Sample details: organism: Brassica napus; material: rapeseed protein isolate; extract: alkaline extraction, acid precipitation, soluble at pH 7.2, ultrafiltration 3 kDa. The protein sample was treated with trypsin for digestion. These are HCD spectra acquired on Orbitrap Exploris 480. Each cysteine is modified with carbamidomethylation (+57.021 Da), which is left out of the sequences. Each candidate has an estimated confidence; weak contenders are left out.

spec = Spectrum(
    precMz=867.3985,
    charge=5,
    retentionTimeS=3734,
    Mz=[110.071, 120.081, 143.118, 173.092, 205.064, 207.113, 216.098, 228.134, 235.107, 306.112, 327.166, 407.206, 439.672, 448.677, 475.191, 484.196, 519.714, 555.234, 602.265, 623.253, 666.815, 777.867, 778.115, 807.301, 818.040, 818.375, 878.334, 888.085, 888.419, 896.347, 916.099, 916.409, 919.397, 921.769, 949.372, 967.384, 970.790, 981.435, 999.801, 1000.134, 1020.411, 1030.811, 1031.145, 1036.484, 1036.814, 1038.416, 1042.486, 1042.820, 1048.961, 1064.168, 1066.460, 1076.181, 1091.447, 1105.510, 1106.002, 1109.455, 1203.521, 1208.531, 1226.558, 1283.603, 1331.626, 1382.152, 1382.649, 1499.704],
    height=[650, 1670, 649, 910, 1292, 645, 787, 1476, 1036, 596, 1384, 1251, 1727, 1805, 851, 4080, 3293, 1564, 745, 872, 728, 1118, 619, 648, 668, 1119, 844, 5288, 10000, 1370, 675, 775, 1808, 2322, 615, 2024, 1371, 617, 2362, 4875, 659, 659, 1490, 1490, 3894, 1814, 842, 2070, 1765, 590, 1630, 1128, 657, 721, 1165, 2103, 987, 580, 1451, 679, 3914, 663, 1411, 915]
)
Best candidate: M[Oxidation]GTSMVDSAAAAVQSFTPINQIHQHLCAFHFYAYDMTR (very strong)
Mods: oxidation on M1
Molecular formula: C190H282N52O57S4
Explained intensity: 69%
Bonds covered: 20 of 37
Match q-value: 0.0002
Measured neutral mass: 4331.956 Da
Explained peaks:
110.071	H immonium
120.081	F immonium
205.064	b2
207.113	int SF-CO
216.098	int QS
228.134	int VQ
235.107	int SF
306.112	b3
407.206	y3
602.265	y9 2+
623.253	b6
807.301	b8-H2O
818.040	y19 3+
818.375	y19 3+ M+1
878.334	b9-H2O
888.085	y21 3+
888.419	y21 3+ M+1
896.347	b9
916.409	y14 2+
919.397	y7
921.769	y22 3+
949.372	b10-H2O
967.384	b10
970.790	y23 3+
999.801	y24 3+
1000.134	y24 3+ M+1
1020.411	b11-H2O
1038.416	b11
1042.486	y25 3+
1042.820	y25 3+ M+1
1048.961	y16 2+
1066.460	y8
1091.447	b12-H2O
1105.510	y17 2+
1106.002	y17 2+ M+1
1109.455	b12
1203.521	y9
1208.531	b13
1226.558	y19 2+
1331.626	y21 2+
1382.152	y22 2+
1382.649	y22 2+ M+1